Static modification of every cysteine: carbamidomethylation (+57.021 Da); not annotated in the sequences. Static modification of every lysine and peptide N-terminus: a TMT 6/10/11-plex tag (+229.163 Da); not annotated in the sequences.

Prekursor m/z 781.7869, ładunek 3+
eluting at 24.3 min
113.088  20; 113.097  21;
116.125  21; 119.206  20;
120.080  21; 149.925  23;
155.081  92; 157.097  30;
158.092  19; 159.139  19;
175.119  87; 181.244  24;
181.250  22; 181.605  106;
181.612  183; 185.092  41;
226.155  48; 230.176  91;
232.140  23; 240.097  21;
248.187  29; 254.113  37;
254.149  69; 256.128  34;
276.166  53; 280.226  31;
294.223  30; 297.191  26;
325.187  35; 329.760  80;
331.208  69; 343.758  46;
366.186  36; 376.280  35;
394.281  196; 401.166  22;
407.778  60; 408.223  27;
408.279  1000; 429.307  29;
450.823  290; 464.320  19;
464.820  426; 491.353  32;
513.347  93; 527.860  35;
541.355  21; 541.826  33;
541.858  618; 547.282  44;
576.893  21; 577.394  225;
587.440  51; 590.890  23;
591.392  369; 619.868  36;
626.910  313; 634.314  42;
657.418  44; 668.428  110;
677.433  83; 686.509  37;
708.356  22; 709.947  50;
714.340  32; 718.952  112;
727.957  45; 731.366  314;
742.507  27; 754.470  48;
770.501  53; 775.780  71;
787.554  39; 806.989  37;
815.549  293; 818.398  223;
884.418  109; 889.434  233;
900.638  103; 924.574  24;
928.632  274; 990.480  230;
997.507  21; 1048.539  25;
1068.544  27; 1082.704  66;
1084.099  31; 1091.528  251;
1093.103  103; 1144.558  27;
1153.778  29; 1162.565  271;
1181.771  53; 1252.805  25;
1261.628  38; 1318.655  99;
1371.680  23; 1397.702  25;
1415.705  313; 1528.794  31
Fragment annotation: 175.119 y1+; 232.140 y2+; 331.208 y3+; 547.282 y5+; 634.314 y6+; 731.366 y7+; 366.186 y7++; 818.398 y8+; 889.434 y9+; 990.480 y10+; 1091.528 y11+; 1162.565 y12+; 1261.628 y13+; 1318.655 y14+; 1415.705 y15+; 708.356 y15++; 1528.794 y16+; 587.440 b1+; 294.223 b1++; 686.509 b2+; 343.758 b2++; 815.549 b3+; 408.279 b3++; 928.632 b4+; 464.820 b4++; 513.347 b5++; 1082.704 b6+; 541.858 b6++; 1181.771 b7+; 591.392 b7++; 1252.805 b8+; 626.910 b8++; 677.433 b9++; 727.957 b10++; 806.989 b12++; 158.092 y1-NH3+; 714.340 y7-NH3+; 1144.558 y12-H2O+; 1397.702 y15-H2O+; 668.428 b9-H2O++; 718.952 b10-H2O++; 754.470 b11-H2O++; 787.554 a3+; 1153.778 a7+; 775.780 precursor-H2O+++; 155.081 internal PG; 157.097 internal GV; 185.092 internal SP; 254.149 internal PGV; 256.128 internal ASP; 325.187 internal PGVA; 401.166 internal PSSE
Peptide candidates:
* KVEIPGVATTASPSSEVGR, very high, 99%
Modified residues: only the fixed ones; Molecular formula: C96[13C]8H177N25[15N]2O33; Calculated monoisotopic mass: 2342.3211 Da; Intensity explained: 73%; Bond coverage: 17 of 18; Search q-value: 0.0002; Source protein: Protein YdgH (ydgH, P76177); Residues: 208-226; Taxon: Escherichia coli; Observed mass: 2342.339 Da; Residues the ladder does not order: S15-E16

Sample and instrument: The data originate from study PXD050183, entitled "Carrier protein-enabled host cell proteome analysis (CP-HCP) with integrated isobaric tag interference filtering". Organism(s): Escherichia coli. Sample details: strain: DH5-alpha; material: cell lysate digest; medium: LB broth. Cleaved with trypsin. Data were collected with HCD fragmentation on Orbitrap Fusion.